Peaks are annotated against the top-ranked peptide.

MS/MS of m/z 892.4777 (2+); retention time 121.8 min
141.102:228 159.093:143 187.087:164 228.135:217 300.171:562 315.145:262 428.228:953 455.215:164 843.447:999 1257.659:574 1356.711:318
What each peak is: 843.447 [y7+] | 1257.659 [y11+] | 1356.711 [y12+] | 300.171 [b2+] | 428.228 [b3+] | 228.135 [internal-QV] | 315.145 [internal-WQ] | 455.215 [internal-PEEV] | 159.093 [immonium W]
Possible identities:
  IWQVAETLPEEVLEK: 90%
Formula: C82H130N18O26 | Error: +0.3 ppm | Share of listed intensity explained: 91% | From protein: NAD(P)H dehydrogenase (quinone) (CHLRE_10g456100v5, Q19VH5) | Species: Chlamydomonas reinhardtii

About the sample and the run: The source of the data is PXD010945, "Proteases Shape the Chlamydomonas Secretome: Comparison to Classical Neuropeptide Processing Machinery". Organism: Chlamydomonas reinhardtii. Recorded for this sample: material: soluble secretome of mating gametes; extract: SDS-PAGE gel slice, tryptic digest. The protein sample was treated with trypsin for digestion. MS instrument: Orbitrap Fusion.